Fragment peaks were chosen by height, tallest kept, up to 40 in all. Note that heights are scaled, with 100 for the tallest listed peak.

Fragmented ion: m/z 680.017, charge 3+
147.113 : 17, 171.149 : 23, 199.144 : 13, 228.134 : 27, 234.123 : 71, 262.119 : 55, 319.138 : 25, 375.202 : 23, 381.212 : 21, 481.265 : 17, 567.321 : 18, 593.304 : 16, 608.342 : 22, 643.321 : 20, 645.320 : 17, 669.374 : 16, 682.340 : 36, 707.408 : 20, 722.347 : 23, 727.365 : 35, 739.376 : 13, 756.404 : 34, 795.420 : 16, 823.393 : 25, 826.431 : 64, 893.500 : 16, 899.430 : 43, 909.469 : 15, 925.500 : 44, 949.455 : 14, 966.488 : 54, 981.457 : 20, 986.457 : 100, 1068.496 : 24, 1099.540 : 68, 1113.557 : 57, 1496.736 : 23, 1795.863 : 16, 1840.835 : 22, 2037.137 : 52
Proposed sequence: VKDTPEGVVFGNLDSVFSK
Estimated probability: 90%
Modifications: none; Elemental formula: C92H144N22O30; Calculated mass: 2037.0419 Da; Explained intensity: 32%; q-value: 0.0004; Neutral mass: 2037.029 Da
Labelled peaks: y1 = 147.113, FGN internal = 319.138, y3 = 381.212, y6 = 682.340, b7 = 727.365, y7 = 795.420, b8 = 826.431, y8 = 909.469, b9 = 925.500, y9-NH3 = 949.455, y9 = 966.488, y10 = 1113.557

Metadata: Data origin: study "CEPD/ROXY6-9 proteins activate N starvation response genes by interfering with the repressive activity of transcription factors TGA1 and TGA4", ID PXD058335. Organism of origin: Arabidopsis thaliana. Sample conditions: strain: Col-0; material: root; treatment: biotin 150 µM, 1 h; extract: streptavidin pull-down of biotinylated proteins. Peptides were produced with trypsin as the protease. Acquisition instrument: Q Exactive HF. Peaks come from MaxQuant's processed lists, in which most multiply charged fragments are given as 1+.